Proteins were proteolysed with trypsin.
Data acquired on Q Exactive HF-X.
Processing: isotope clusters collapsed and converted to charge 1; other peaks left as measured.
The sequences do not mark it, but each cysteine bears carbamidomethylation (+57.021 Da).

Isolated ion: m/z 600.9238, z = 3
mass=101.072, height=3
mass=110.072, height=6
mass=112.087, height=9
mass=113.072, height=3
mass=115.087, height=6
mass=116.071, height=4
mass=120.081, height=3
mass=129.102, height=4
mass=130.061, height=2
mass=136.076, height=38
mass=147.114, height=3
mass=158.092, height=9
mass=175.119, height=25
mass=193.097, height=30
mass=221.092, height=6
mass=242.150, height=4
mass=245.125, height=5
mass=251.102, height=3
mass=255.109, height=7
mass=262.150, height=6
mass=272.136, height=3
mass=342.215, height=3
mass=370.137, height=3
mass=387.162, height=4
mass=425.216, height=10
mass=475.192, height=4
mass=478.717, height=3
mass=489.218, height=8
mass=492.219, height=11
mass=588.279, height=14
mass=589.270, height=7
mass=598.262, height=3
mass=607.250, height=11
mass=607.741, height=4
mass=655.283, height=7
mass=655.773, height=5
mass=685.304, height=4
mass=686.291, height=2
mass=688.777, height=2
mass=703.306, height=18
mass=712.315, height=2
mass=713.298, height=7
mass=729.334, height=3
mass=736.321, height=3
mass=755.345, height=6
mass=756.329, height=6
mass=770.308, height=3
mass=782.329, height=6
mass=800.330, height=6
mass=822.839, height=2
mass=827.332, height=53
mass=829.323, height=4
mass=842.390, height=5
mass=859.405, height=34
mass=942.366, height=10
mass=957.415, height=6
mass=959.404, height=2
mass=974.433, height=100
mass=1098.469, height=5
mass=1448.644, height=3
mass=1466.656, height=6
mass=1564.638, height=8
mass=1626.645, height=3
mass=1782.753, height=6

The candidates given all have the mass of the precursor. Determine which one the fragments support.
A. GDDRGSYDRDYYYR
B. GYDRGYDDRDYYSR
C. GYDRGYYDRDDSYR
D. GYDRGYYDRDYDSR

Select B (GYDRGYDDRDYYSR). Matching b and y ions: 3 for A, 18 for B, 8 for C and 8 for D.

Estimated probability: 99%
Assignments: 974.433 is y7 | 827.332 is b7 | 136.076 is Imm-Y | 859.405 is y6 | 193.097 is a2 | 175.119 is y1 | 703.306 is y5 | 588.279 is y4 | 607.250 is b10++ | 492.219 is b4 | 942.366 is b8 | 425.216 is y3 | 158.092 is y1-NH3 | 112.087 is Imm-R-NH3 | 489.218 is y11+++ | 655.283 is y10++ | 782.329 is y12-NH3++ | 262.150 is y2 | 957.415 is y7-NH3 | 221.092 is b2 | 842.390 is y6-NH3 | 245.125 is y2-NH3 | 1098.469 is b9 | 685.304 is y5-H2O | 475.192 is b4-NH3 | 387.162 is internal DDR | 251.102 is internal YS | 478.717 is y7-H2O++ | 770.308 is b12++ | 1626.645 is b13 | 272.136 is internal DR | 598.262 is internal RDYY | 688.777 is b11++ | 712.315 is b6